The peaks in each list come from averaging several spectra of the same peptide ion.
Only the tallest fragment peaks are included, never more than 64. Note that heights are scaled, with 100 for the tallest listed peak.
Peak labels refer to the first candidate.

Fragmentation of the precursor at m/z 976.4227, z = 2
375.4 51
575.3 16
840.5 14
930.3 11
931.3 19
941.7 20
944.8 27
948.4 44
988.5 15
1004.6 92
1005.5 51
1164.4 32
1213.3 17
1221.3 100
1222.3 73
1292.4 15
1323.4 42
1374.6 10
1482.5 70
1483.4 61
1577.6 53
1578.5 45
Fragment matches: 375.4 y3 | 575.3 y5 | 1004.6 y10 | 1164.4 y11 | 1221.3 y12 | 1482.5 y14 | 948.4 b8 | 1577.6 b15 | 930.3 b8-H2O | 931.3 b8-NH3 | 988.5 b9-NH3 | 1222.3 y12 iso1 | 1483.4 y14 iso1 | 1578.5 b15 iso1
Best hit: ELNIC[+57.0215]TGC[+57.0215]GPGAM[+15.9949]EAPMK (0.90)
PTMs: carbamidomethylation on C5, carbamidomethylation on C8 and oxidation on M13
Molecular formula: C78H130N22O28S4
Calculated mass: 1950.8308 Da
Intensity explained: 78%
Bonds covered: 6 of 17
Protein match: Pyrimidine/purine nucleotide 5'-monophosphate nucleosidase (ppnN, P0ADR8)
Protein positions: 178-195
Organism: Escherichia coli
Order not fixed by the main ion series: E1-I4, C5-T6, G9-M13, E14-A15, P16-K18

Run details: The sample under study is from Escherichia coli. MS2 fragmentation method: CID. The fragment scans are low resolution (about ±0.5 m/z).